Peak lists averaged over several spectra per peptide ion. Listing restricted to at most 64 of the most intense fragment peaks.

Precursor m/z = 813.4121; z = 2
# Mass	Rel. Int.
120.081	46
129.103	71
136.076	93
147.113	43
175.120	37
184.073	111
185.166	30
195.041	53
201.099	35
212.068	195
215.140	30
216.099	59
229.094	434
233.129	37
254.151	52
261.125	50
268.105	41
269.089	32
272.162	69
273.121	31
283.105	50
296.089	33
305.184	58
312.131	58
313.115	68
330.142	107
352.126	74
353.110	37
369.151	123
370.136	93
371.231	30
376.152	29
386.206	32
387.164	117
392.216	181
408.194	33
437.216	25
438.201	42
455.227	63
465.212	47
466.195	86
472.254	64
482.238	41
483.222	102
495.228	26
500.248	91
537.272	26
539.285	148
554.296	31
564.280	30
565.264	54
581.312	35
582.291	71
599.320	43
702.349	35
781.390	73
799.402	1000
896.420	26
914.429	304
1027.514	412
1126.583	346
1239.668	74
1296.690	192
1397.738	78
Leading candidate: NNTGLVIDPYFSGTK [99%]
Mods: none
Elemental formula: C73H112N18O24
Bond coverage: 12 of 14
Order not shown by the fragments: G13-T14
Matched peaks:
| m/z | ion |
|---|---|
| 147.113 | y1+ |
| 305.184 | y3+ |
| 392.216 | y4+ |
| 539.285 | y5+ |
| 702.349 | y6+ |
| 799.402 | y7+ |
| 914.429 | y8+ |
| 1027.514 | y9+ |
| 1126.583 | y10+ |
| 1239.668 | y11+ |
| 1296.690 | y12+ |
| 1397.738 | y13+ |
| 229.094 | b2+ |
| 330.142 | b3+ |
| 387.164 | b4+ |
| 500.248 | b5+ |
| 599.320 | b6+ |
| 129.103 | y1-H2O+ |
| 781.390 | y7-H2O+ |
| 896.420 | y8-H2O+ |
| 212.068 | b2-NH3+ |
| 312.131 | b3-H2O+ |
| 313.115 | b3-NH3+ |
| 369.151 | b4-H2O+ |
| 370.136 | b4-NH3+ |
| 482.238 | b5-H2O+ |
| 483.222 | b5-NH3+ |
| 581.312 | b6-H2O+ |
| 582.291 | b6-NH3+ |
| 201.099 | a2+ |
| 472.254 | a5+ |
| 216.099 | internal NT |
| 233.129 | internal PY-CO |
| 254.151 | internal TGL-H2O |
| 261.125 | internal PY |
| 272.162 | internal TGL |
| 273.121 | internal NTG |
| 371.231 | internal TGLV |
| 376.152 | internal DPY |
| 386.206 | internal NTGL |
| 408.194 | internal PYF |
| 495.228 | internal PYFS |
| 120.081 | imm F |
| 136.076 | imm Y |

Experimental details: Species of origin: Escherichia coli. Fragmentation | HCD.